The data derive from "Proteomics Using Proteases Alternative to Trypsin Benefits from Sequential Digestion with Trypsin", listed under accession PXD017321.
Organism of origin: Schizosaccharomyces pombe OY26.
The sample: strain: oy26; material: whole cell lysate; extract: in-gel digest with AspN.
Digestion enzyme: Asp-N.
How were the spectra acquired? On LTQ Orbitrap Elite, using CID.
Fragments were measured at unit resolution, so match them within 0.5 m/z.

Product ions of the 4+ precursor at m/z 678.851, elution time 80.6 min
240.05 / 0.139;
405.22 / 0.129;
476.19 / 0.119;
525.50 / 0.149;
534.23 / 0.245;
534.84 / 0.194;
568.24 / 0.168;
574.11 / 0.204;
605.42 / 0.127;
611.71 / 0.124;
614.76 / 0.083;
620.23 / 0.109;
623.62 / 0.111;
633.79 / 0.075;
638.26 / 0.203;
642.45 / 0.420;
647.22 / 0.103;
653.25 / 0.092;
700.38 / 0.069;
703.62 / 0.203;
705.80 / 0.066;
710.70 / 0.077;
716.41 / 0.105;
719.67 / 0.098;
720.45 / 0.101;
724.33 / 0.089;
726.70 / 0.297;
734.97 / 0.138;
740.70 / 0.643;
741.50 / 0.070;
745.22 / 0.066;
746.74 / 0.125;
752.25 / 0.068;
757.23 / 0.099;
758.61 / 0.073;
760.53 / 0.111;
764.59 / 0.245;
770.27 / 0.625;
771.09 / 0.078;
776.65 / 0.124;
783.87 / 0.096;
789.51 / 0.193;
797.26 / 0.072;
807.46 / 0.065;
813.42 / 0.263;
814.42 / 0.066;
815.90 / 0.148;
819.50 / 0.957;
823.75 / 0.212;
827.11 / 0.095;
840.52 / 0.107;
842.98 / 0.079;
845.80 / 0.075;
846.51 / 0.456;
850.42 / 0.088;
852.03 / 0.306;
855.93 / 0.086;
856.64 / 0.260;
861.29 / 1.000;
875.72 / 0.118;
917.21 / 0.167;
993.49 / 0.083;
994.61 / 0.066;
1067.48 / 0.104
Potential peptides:
1. (ac)-SQFAEFKLPAIKNEPPKHYGPNSA | almost certain
Elemental formula: C125H186N32O36
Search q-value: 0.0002
Protein's organism: Schizosaccharomyces pombe
Precursor neutral mass: 2711.375 Da
Order not fixed by the main ion series: S1-Q2, P9-A10, I11-E14, P15-K17, H18-N22, S23-A24
Identified fragments:
* 745.22 = y7
* 1067.48 = y10
* 534.23 = y10^2
* 776.65 = y14^2
* 574.11 = y16^3
* 917.21 = y17^2
* 703.62 = y19^3
* 746.74 = y20^3
* 770.27 = y21^3
* 819.50 = y22^3
* 405.22 = b3
* 476.19 = b4
* 605.42 = b5
* 752.25 = b6
* 993.49 = b8
* 823.75 = b14^2
* 846.51 = b22^3
* 240.05 = b2-18
* 724.33 = a6
* 994.61 = b8 iso1